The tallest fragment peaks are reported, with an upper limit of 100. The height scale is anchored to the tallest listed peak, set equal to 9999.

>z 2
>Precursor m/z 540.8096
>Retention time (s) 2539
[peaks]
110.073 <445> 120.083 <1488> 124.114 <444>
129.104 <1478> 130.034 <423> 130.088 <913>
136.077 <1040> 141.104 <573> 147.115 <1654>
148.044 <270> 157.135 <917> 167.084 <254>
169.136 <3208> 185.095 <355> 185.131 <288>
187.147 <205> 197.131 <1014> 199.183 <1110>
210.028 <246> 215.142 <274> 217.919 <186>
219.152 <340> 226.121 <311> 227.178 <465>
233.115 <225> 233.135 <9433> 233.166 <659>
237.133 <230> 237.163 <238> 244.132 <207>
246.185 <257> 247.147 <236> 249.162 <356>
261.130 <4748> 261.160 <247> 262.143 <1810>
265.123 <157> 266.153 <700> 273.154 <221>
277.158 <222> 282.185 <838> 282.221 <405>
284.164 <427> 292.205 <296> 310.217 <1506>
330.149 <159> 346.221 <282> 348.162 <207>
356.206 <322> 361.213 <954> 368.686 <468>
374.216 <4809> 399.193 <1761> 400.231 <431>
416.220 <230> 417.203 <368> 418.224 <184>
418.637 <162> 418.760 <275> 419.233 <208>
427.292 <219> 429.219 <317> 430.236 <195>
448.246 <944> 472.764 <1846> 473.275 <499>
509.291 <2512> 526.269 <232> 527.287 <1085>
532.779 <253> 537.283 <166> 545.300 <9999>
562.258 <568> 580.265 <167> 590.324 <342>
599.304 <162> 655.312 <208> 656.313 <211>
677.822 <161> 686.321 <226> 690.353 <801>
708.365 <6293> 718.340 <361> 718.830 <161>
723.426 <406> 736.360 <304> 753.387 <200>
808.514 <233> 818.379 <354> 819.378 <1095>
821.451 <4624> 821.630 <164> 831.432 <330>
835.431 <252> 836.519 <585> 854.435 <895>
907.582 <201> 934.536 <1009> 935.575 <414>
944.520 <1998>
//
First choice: LITYADSLGK (tentative, 50%) / anything else (tentative, 50%)
Observed mass: 1079.605 Da
Ion assignments:
147.115: y1
590.324: y6
753.387: y7
854.435: y8
227.178: b2
129.104: y1-H2O
130.088: y1-NH3
736.360: y7-NH3
368.686: y7-NH3++
310.217: b3-H2O
199.183: a2
136.077: imm Y

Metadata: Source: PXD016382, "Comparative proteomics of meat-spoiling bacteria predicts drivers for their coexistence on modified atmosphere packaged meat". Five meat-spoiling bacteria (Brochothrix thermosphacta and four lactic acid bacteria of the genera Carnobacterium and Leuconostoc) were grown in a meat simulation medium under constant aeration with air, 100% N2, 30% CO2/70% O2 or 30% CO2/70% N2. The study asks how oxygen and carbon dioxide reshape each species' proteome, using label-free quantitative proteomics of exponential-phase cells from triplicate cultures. Proteolytic enzyme: trypsin. Tandem mass spectra were obtained on Q Exactive HF-X by means of HCD fragmentation.